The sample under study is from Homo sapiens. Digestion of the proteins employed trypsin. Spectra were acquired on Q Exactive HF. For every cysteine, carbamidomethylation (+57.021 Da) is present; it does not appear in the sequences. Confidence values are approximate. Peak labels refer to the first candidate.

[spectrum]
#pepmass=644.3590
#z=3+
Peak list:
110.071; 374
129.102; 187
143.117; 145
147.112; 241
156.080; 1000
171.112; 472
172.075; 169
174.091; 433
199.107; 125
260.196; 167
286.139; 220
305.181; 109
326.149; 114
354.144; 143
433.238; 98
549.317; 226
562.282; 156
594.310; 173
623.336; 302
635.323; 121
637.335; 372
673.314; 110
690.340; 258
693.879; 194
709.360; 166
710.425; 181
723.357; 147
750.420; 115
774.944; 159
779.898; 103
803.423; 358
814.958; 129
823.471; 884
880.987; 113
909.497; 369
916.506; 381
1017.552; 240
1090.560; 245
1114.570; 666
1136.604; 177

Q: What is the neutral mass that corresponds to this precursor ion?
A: From (m/z − 1.00728) × 3 we get 1930.055 Da.

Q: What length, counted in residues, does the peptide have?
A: Number of residues: 17.

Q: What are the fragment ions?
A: 110.071 = imm. H; 129.102 = y(1)-H2O; 143.117 = a(2); 147.112 = y(1); 171.112 = b(2); 260.196 = y(2); 286.139 = b(3); 549.317 = y(14)^3; 710.425 = y(12)^2; 774.944 = y(13)^2; 779.898 = b(14)^2; 814.958 = y(14)-NH3^2; 823.471 = y(14)^2; 880.987 = y(15)^2; 909.497 = y(16)^2

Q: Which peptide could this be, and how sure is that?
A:
1. LGDPEALRDLLNNHILK	0.90